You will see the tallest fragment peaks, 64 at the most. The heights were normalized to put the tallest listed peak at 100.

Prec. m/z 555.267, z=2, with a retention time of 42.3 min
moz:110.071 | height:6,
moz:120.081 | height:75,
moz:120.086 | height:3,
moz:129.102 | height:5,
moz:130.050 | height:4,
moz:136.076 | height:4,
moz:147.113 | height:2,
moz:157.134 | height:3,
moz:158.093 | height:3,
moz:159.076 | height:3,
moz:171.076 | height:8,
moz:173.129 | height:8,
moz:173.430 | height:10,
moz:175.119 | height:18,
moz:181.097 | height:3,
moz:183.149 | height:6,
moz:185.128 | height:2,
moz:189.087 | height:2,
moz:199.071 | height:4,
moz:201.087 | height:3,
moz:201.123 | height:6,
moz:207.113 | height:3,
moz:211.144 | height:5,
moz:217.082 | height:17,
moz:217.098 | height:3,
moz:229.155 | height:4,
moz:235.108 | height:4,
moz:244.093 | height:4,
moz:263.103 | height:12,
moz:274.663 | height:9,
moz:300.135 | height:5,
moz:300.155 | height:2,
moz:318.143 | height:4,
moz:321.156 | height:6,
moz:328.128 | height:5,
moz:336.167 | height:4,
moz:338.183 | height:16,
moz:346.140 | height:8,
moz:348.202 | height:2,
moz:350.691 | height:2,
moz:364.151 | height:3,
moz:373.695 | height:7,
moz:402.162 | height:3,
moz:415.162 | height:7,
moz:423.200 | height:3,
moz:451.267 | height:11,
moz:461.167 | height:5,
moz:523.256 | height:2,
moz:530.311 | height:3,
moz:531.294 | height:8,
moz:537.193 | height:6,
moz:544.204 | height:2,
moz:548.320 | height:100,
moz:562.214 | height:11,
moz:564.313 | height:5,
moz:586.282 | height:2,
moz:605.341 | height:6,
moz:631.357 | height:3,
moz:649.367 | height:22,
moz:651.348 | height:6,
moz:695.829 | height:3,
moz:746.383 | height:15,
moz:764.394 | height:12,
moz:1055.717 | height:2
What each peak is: F immonium (120.08), Y immonium (136.08), y1-NH3 (158.09), a2 (171.08), y1 (175.12), internal PL-CO (183.15), internal DT-CO (189.09), b2 (199.07), internal SF-CO (207.11), internal PL (211.14), internal DT (217.08), internal SF-H2O (217.10), internal SF (235.11), internal FD (263.10), y4²⁺ (274.66), a3 (318.14), y2-NH3 (321.16), b3-H2O (328.13), y2 (338.18), b3 (346.14), internal FDT (364.15), y6-H2O²⁺ (373.70), y3 (451.27), b4 (461.17), y4-H2O (530.31), y4-NH3 (531.29), b5-H2O (544.20), y4 (548.32), b5 (562.21), y5-H2O (631.36), y5 (649.37), y6-H2O (746.38), y6 (764.39)
Match: (-17.03)-QSFDTPLYR, 99%
Modified residues: cyclisation to pyroglutamate on the N-terminus | Intensity explained: 76% | Backbone bonds with an ion: 7 of 8 | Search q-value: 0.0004 | Precursor neutral mass: 1108.519 Da

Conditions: enzyme=trypsin. Acquisition: HCD on Orbitrap Fusion.